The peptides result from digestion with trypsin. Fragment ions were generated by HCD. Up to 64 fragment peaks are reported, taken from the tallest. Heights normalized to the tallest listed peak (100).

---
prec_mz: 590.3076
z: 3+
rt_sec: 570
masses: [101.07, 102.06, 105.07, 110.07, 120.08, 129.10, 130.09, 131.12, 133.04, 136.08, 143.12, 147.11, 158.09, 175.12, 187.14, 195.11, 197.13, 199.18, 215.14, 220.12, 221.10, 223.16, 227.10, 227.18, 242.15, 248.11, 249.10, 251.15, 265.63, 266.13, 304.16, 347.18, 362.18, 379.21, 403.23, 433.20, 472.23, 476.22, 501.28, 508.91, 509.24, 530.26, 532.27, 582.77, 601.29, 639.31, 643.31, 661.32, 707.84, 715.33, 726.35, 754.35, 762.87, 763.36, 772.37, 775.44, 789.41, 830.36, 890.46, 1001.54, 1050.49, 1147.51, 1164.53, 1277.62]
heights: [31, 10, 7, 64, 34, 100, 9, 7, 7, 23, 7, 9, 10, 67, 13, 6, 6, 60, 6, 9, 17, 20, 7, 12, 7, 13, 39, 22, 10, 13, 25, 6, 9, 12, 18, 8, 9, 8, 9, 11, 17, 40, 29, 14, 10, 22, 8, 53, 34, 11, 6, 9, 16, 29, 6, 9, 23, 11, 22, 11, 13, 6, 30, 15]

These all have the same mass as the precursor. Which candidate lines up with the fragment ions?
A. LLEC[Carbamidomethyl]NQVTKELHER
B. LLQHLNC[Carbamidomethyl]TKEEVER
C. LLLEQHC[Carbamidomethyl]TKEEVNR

B, that is, LLQHLNC[Carbamidomethyl]TKEEVER.

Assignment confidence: very strong, 99%
Identified fragments:
m/z 175.12: y1
m/z 110.07: immonium H
m/z 199.18: a2
m/z 661.32: y5
m/z 707.84: y11(2+)
m/z 101.07: immonium Q
m/z 1164.53: y9
m/z 532.27: y4
m/z 763.36: y12-17(2+)
m/z 304.16: y2
m/z 789.41: y6
m/z 890.46: y7
m/z 639.31: y10(2+)
m/z 251.15: int HL
m/z 223.16: int HL-28
m/z 403.23: y3
m/z 762.87: y12-18(2+)
m/z 1277.62: y10
m/z 582.77: y9(2+)
m/z 1050.49: y8
m/z 266.13: int QH
m/z 379.21: int LQH
m/z 227.18: b2
m/z 102.06: immonium E
m/z 158.09: y1-17
m/z 472.23: y11(3+)
m/z 643.31: y5-18
m/z 133.04: immonium C(cam)
m/z 242.15: int LQ
m/z 1147.51: y9-17